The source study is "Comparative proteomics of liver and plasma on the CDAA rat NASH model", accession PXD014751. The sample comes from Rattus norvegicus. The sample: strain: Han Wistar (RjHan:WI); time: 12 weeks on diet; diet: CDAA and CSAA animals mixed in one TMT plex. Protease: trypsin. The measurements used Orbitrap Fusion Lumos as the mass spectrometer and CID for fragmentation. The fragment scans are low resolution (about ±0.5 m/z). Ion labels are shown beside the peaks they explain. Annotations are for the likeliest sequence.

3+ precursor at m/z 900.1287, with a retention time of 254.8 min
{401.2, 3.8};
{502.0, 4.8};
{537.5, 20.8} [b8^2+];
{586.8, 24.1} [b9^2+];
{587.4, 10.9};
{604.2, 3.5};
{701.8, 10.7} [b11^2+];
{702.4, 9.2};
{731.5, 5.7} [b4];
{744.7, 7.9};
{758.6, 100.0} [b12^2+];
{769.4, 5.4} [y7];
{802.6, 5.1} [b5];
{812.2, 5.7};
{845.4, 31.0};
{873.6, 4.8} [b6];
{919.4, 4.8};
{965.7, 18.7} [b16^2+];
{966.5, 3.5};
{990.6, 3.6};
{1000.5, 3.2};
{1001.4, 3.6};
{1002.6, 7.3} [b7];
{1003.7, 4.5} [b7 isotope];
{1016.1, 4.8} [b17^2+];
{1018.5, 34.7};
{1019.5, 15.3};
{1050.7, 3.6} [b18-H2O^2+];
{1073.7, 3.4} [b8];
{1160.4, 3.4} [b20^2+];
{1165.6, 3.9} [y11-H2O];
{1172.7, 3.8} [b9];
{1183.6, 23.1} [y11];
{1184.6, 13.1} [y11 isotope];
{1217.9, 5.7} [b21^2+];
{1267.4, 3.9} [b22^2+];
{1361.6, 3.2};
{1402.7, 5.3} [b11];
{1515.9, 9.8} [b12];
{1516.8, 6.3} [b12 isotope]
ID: [TMT6plex]-QFLLAAEAVDDIPFGITSNSDVF
Assignment confidence: good, 90%
Modified residues: a TMT 6/10/11-plex tag on the N-terminus | Error: -3.6 ppm | Intensity explained: 67% | Backbone bonds with an ion: 13 of 22 | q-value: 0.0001 | Protein match: Protein disulfide-isomerase (P4hb, P04785) | Species: Rattus norvegicus | Neutral mass: 2697.364 Da | Peptide ends: one end was not made by the enzyme | Stretches of unproven order: Q1-L4, P13-I16, S18-S20